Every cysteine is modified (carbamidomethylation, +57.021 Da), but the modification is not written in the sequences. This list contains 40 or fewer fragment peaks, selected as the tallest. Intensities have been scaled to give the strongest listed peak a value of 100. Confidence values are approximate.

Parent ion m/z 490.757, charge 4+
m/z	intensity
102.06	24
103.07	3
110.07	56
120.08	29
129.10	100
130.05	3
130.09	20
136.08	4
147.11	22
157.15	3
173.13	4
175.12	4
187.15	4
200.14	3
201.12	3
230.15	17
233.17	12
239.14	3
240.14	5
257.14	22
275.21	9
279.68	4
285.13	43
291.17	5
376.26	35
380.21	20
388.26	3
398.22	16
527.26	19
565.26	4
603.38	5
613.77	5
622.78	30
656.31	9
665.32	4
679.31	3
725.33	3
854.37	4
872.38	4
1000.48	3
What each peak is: 102.06 Imm-E, 110.07 Imm-H, 120.08 Imm-F, 129.10 y1-H2O, 130.09 y1-NH3, 147.11 y1, 230.15 internal TK, 257.14 a2, 275.21 y2, 285.13 b2, 376.26 y3, 380.21 b3-H2O, 398.22 b3, 527.26 b4, 565.26 b9++, 603.38 y5, 613.77 b10-H2O++, 622.78 b10++, 656.31 b5, 679.31 b11++, 725.33 b6-H2O, 854.37 b7-H2O, 872.38 b7, 1000.48 b8
Candidates, best first:
* HFLEESEKEDLNITKK	99%
Modifications: none
Chemical formula: C86H138N22O30
Calculated mass: 1958.9949 Da
Share of listed intensity explained: 89%
Cleavages seen: 12 of 15
From protein: Metalloendopeptidase OMA1, mitochondrial (OMA1, Q96E52)
Protein's organism: Homo sapiens
Observed mass: 1958.999 Da
Order taken from the database: H1-F2, S6-E7, N12-I13

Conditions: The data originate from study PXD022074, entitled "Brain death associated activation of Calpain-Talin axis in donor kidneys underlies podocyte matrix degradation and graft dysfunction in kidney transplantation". The sample derives from Homo sapiens. Sample conditions: run type: fraction series; material: kidney cortex biopsy, pooled; fraction: gel slice 16. The digest was prepared with trypsin. Acquisition was done on Q Exactive HF.